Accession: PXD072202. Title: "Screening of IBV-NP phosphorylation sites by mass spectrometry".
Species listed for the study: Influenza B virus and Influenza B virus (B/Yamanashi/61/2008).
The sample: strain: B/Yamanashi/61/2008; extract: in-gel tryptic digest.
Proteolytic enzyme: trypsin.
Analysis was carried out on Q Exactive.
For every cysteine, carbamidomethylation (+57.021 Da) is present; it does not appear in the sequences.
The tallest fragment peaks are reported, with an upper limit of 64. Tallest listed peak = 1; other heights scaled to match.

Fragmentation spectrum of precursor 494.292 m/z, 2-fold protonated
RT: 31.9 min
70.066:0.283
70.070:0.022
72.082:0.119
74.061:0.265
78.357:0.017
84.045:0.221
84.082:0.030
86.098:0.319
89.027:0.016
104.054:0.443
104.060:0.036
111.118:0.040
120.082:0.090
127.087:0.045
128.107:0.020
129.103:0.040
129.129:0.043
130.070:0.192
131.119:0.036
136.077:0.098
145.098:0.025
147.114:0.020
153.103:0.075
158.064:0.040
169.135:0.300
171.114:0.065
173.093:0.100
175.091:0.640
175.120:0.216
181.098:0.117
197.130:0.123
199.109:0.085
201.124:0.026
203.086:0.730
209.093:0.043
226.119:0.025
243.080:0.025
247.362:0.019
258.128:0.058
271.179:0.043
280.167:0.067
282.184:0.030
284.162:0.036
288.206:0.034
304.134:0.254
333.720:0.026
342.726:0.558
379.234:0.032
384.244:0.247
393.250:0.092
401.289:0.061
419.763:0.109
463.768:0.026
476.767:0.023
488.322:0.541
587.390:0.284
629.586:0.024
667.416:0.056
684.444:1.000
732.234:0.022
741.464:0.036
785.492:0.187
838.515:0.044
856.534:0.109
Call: MATPVSILR (secure, 99%)
Mods: none
Formula: C43H78N12O12S
Intensity explained: 83%
From protein: Nucleoprotein (NP, A0A6G9JWQ2)
Observed mass: 986.569 Da
Specificity: one end was not made by the enzyme
Order not shown by the fragments: none
Annotation: 70.066 [P immonium]; 72.082 [V immonium]; 74.061 [T immonium]; 86.098 [L/I immonium]; 104.054 [M immonium]; 145.098 [int. AT-CO]; 169.135 [int. PV-CO]; 171.114 [int. TP-CO]; 173.093 [int. AT]; 175.091 [a2]; 175.120 [y1]; 181.098 [int. TP-H2O]; 197.130 [int. PV]; 199.109 [int. TP]; 201.124 [int. SI]; 203.086 [b2]; 271.179 [y2-NH3]; 284.162 [int. PVS]; 288.206 [y2]; 304.134 [b3]; 333.720 [y6-H2O++]; 342.726 [y6++]; 384.244 [y7-H2O++]; 393.250 [y7++]; 401.289 [y3]; 419.763 [y8-H2O++]; 488.322 [y4]; 587.390 [y5]; 667.416 [y6-NH3]; 684.444 [y6]; 785.492 [y7]; 838.515 [y8-H2O]; 856.534 [y8]